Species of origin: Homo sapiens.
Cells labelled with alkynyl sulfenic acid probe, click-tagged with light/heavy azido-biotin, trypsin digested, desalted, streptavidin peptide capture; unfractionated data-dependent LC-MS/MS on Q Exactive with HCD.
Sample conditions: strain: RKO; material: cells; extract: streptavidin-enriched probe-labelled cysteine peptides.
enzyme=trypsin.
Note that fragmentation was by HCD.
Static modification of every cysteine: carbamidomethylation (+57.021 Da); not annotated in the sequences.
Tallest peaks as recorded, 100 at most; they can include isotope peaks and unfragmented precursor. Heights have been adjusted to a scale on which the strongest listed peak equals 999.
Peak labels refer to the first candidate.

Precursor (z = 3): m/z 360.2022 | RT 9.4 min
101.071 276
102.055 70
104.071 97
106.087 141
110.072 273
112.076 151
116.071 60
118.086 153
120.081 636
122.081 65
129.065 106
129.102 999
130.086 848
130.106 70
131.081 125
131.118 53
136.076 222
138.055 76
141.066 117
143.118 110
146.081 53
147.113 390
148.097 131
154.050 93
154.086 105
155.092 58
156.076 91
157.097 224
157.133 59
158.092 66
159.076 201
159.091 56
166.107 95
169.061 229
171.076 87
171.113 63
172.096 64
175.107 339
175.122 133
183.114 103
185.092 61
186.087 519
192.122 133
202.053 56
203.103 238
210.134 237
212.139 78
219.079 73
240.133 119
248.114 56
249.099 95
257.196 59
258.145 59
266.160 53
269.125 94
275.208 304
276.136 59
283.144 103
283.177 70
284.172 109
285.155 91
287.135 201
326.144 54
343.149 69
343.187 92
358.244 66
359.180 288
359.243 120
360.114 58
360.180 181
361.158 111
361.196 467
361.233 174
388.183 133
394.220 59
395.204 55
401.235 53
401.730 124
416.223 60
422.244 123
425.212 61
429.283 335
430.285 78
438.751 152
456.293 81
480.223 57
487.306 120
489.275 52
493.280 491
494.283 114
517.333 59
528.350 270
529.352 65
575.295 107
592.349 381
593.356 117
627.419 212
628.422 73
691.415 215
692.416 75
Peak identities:
101.07 → imm(Q)
129.10 → y1-H2O
130.09 → y1-NH3
130.11 → y1-H2O isotope
147.11 → y1
175.11 → a2
185.09 → b2-H2O
203.10 → b2
257.20 → y2-H2O
269.13 → internal TGQ-H2O
275.21 → y2
285.16 → internal GQV
287.14 → internal TGQ
358.24 → y3-CH4SO
388.18 → b4
401.73 → y7-NH3²⁺
422.24 → y3
429.28 → y4-CH4SO
430.29 → y4-CH4SO isotope
438.75 → y8²⁺
489.28 → y9²⁺
493.28 → y4
494.28 → y4 isotope
528.35 → y5-CH4SO
529.35 → y5-CH4SO isotope
592.35 → y5
593.36 → y5 isotope
627.42 → y6-CH4SO
628.42 → y6-CH4SO isotope
691.42 → y6
692.42 → y6 isotope
ID: TTGQVVAM(+15.99)KK - near certain, 99%
Precursor mass error: -0.4 ppm
Species: Homo sapiens
Neutral mass: 1077.585 Da